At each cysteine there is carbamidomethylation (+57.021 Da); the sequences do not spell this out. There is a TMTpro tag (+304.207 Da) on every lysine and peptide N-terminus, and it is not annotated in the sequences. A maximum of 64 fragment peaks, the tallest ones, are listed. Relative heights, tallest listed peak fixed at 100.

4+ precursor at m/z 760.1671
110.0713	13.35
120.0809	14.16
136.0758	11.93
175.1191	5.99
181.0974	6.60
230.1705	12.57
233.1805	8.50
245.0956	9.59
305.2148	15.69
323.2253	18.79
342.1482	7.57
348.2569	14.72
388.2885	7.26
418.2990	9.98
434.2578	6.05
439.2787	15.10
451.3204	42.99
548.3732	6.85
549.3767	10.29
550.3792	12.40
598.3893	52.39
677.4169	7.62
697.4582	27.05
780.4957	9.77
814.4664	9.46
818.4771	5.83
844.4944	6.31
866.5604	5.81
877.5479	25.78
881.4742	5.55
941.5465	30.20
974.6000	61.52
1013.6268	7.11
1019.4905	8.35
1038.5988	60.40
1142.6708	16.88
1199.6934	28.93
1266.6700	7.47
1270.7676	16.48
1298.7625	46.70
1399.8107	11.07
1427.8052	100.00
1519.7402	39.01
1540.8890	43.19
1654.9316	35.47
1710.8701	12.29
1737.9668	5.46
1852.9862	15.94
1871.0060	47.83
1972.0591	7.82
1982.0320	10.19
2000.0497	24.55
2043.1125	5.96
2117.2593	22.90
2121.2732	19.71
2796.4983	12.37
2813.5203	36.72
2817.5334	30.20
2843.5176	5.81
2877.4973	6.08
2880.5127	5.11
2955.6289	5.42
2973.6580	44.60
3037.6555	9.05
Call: EKFEGVELNTDEPPM[Oxidation]VFK
Conf.: secure, 99%
Chemical formula: C119[13C]21H220N24[15N]6O41S; Mass error: +3.1 ppm; Share of listed intensity explained: 64%; Bond coverage: 16 of 17; Source protein: Ubiquitin carboxyl-terminal hydrolase (Usp14, Q5U2N2); Protein positions: 13-30; Species: Rattus norvegicus; Observed mass: 3036.639 Da; Order not shown by the fragments: T10-D11
Fragment assignments: 120.0809 is imm(F), 245.0956 is PM[Oxidation] internal, 305.2148 is intact tag, 342.1482 is PPM[Oxidation] internal, 434.2578 is b1, 451.3204 is y1, 598.3893 is y2, 697.4582 is y3, 780.4957 is y4-CH4SO, 844.4944 is y4, 866.5604 is b2, 877.5479 is y5-CH4SO, 941.5465 is y5, 974.6000 is y6-CH4SO, 1013.6268 is b3, 1038.5988 is y6, 1142.6708 is b4, 1199.6934 is b5, 1270.7676 is a6, 1298.7625 is b6, 1399.8107 is a7, 1427.8052 is b7, 1540.8890 is b8, 1654.9316 is b9, 1737.9668 is b10-H2O, 1852.9862 is b11-H2O, 1871.0060 is b11, 1972.0591 is a12, 1982.0320 is b12-H2O, 2000.0497 is b12, 3037.6555 is parent

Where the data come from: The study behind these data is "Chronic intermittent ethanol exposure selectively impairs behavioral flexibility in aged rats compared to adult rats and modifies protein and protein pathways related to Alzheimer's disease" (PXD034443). Origin (species): Rattus norvegicus. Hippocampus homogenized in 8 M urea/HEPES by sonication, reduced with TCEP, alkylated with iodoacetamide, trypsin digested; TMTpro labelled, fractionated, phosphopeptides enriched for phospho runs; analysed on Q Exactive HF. Sample details: material: hippocampus; time: aged (70 weeks old at start); tmt mix: ethanol gavage and water gavage rats; fraction: 1. Digested with trypsin. MS/MS acquired on Q Exactive HF.